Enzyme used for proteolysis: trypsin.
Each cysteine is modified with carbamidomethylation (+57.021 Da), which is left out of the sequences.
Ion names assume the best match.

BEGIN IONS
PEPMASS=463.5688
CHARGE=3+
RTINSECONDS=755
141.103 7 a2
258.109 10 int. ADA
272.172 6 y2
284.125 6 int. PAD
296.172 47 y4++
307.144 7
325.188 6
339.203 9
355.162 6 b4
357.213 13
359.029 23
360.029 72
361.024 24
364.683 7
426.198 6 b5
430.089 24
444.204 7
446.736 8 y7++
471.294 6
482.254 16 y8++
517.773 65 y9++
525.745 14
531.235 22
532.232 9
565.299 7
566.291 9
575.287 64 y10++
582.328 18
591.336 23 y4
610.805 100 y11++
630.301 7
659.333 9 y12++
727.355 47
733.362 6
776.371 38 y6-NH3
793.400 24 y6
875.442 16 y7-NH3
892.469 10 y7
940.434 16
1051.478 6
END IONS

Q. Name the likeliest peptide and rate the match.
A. APADAAVSDYRPR [near certain, 99%]
Looks chimeric with: DKLPQPVQPDPVSHCK, 4+, precursor 461.99. Ions: 307.144 y2; 357.213 b3; 444.204 y3; 531.235 y4; 582.328 b5; 630.301 y5; 727.355 y6